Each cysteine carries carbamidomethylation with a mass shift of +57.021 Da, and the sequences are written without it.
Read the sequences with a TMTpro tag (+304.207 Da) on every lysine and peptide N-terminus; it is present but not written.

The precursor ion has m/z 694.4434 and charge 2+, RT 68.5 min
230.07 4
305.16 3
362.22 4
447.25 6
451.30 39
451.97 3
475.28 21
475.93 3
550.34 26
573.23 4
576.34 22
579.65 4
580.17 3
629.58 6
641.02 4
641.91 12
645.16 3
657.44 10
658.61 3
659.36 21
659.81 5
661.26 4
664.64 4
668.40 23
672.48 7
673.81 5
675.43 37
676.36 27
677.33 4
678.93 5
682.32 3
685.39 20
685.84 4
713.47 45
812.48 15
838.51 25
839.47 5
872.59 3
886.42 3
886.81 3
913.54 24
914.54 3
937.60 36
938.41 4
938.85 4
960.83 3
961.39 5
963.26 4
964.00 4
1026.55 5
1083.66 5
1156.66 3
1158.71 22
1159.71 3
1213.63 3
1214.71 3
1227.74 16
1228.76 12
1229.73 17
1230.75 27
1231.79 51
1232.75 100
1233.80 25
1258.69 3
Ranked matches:
* GLTVYVK, 0.99
Elemental formula: C53[13C]14H112N10[15N]4O16
Theoretical neutral mass: 1386.8732 Da
Bonds covered: 6 of 6
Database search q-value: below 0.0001
Taxon: Streptomyces formicae
Neutral mass: 1386.872 Da
Order not shown by the fragments: none
Matched peaks: 362.22 b1, 447.25 a2, 451.30 y1, 475.28 b2, 550.34 y2, 576.34 b3, 657.44 b4-H2O, 658.61 b4-H2O 13C, 675.43 b4, 685.39 parent-H2O++, 713.47 y3, 812.48 y4, 838.51 b5, 839.47 b5 13C, 913.54 y5, 914.54 y5 13C, 937.60 b6, 938.41 b6 13C, 1026.55 y6

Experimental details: Organism: Streptomyces formicae. The sample: material: whole-cell biomass; medium: SFM agar; time: 5 days growth. Proteolysis: trypsin. Instrument = Orbitrap Eclipse; fragmentation = CID. Fragment m/z values are accurate only to about 0.5.